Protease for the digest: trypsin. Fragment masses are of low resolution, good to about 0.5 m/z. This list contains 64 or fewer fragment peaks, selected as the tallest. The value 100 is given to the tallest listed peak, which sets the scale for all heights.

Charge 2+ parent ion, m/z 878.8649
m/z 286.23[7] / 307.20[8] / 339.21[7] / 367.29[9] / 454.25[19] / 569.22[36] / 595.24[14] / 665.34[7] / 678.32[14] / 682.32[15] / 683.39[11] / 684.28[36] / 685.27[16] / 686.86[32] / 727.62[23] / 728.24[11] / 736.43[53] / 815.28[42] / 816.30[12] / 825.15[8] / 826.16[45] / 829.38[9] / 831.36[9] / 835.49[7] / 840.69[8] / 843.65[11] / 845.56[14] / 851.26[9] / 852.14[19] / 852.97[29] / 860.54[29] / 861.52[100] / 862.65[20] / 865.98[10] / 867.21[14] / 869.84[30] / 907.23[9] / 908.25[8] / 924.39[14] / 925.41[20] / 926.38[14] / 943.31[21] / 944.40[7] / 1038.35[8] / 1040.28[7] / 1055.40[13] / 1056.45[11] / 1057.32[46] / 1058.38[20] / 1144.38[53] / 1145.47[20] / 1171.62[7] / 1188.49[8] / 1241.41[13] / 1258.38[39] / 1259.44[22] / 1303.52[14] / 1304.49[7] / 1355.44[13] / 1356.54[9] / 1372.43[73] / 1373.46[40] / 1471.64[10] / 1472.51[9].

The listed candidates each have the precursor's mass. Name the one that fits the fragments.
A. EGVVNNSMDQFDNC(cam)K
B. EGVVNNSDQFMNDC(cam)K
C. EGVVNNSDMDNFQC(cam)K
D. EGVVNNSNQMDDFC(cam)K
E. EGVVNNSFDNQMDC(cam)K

D
Tally of matched b and y ions: 12 for A, 11 for B, 10 for C, 16 for D and 9 for E.

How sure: 0.99
Explained peaks: {"b3": 286.23, "y2": 307.20, "b4-H2O": 367.29, "y3": 454.25, "y4": 569.22, "b6-H2O": 595.24, "b7-H2O": 682.32, "y5": 684.28, "y5 isotope": 685.27, "y11^2": 686.86, "y12^2": 736.43, "y6": 815.28, "y6 isotope": 816.30, "prec-H2O^2": 869.84, "b9-H2O": 924.39, "y7": 943.31, "y7 isotope": 944.40, "y8-NH3": 1040.28, "b10-H2O": 1055.40, "y8": 1057.32, "y8 isotope": 1058.38, "y9": 1144.38, "y9 isotope": 1145.47, "b11": 1188.49, "y10-NH3": 1241.41, "y10": 1258.38, "y10 isotope": 1259.44, "b12": 1303.52, "b12 isotope": 1304.49, "y11-NH3": 1355.44, "y11-NH3 isotope": 1356.54, "y11": 1372.43, "y11 isotope": 1373.46, "y12": 1471.64, "y12 isotope": 1472.51}